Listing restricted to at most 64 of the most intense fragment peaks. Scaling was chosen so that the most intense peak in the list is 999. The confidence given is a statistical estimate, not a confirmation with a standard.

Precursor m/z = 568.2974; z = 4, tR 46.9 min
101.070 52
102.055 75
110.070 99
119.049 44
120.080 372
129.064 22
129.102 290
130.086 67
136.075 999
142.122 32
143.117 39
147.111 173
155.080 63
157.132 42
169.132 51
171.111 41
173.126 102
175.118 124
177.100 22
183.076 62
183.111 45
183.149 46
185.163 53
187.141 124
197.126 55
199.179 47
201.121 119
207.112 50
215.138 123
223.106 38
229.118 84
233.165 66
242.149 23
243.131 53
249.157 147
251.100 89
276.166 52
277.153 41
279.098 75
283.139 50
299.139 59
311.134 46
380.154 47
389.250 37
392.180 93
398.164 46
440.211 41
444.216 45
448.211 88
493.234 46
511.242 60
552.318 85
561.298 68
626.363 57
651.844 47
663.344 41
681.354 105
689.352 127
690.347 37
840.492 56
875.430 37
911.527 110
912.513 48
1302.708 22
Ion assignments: 147.111 y1 +K; 626.363 y5; 840.492 y7 +TL; 911.527 y8 +A; 1302.708 y11 +DYI; 651.844 y11^2; 129.102 y1-18; 130.086 y1-17; 183.076 b2-18; 311.134 b4-18; 398.164 b5-18; 511.242 b6-18; 102.055 a1; 392.180 internal YID; 110.070 imm. H; 136.075 imm. Y
First choice: EAGASLYYIDYIATLHKVDK
Conf.: 90%
PTMs: none; Formula: C105H160N24O32; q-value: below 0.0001; Residues whose order the peaks leave open: E1-I9, D10-I12, T14-L15, H16-D19

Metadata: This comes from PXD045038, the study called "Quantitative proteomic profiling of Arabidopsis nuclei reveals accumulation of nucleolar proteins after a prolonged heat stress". Species of origin: Arabidopsis thaliana. The sample: strain: Col-0; material: seedling nuclei; time: 15-day-old seedlings; medium: MS medium with 1% sucrose; extract: nuclear protein extract. enzyme=trypsin. Data were collected on Q Exactive Plus.